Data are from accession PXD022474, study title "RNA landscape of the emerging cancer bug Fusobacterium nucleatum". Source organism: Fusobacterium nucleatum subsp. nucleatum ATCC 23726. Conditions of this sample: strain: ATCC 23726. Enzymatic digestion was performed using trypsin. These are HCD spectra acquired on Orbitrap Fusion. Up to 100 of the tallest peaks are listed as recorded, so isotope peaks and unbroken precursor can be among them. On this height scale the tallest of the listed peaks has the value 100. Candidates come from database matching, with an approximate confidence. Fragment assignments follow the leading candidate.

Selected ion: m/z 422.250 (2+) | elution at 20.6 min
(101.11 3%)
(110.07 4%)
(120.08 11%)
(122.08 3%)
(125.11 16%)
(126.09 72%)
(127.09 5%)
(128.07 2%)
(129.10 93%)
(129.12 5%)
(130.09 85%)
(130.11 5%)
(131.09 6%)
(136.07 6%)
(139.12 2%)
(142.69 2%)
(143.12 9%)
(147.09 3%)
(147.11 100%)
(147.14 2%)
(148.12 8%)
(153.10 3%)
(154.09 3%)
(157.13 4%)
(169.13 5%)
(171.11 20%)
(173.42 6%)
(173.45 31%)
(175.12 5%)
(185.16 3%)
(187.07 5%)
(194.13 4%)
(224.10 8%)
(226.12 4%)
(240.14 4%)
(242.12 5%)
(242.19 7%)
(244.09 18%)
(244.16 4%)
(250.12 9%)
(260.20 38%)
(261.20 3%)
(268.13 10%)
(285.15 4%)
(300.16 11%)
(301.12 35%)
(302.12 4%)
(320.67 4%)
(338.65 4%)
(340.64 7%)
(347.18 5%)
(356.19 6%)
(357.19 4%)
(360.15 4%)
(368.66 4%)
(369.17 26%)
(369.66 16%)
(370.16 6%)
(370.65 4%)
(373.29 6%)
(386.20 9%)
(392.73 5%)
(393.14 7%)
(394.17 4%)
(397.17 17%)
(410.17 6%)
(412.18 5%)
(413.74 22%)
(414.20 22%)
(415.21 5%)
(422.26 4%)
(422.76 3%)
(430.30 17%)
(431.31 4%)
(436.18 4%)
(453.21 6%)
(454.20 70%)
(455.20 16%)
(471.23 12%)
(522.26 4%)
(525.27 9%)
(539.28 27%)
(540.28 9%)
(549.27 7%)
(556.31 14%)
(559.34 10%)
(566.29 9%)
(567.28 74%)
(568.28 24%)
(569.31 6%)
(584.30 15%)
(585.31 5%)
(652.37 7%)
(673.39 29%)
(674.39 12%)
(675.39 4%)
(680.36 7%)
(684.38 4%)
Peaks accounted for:
- 147.11: y1
- 260.20: y2
- 373.29: y3
- 430.30: y4
- 559.34: y5
- 673.39: y6
- 171.11: b1
- 285.15: b2
- 414.20: b3
- 471.23: b4
- 584.30: b5
- 129.10: y1-H2O
- 130.09: y1-NH3
- 242.19: y2-H2O
- 268.13: b2-NH3
- 397.17: b3-NH3
- 453.21: b4-H2O
- 454.20: b4-NH3
- 566.29: b5-H2O
- 567.28: b5-NH3
- 680.36: b6-NH3
- 143.12: a1
- 386.20: a3
- 556.31: a5
- 413.74: p-NH3++
- 187.07: int(EG)
- 244.09: int(NE)
- 300.16: int(EGL)
- 301.12: int(NEG)
- 101.11: imm K
- 130.11: y1-H2O iso1
- 148.12: y1 iso1
- 261.20: y2 iso1
- 302.12: int(NEG) iso1
- 415.21: b3 iso1
- 455.20: b4-NH3 iso1
- 568.28: b5-NH3 iso1
- 585.31: b5 iso1
- 674.39: y6 iso1
- 675.39: y6 iso2
ID: [Acetyl]-KNEGLLK
Posterior probability: 90%
Formula: C37H66N10O12 | Calculated monoisotopic mass: 842.4862 Da | Matched intensity: 66% | Organism: Fusobacterium nucleatum | Precursor neutral mass: 842.485 Da | Stretches of unproven order: none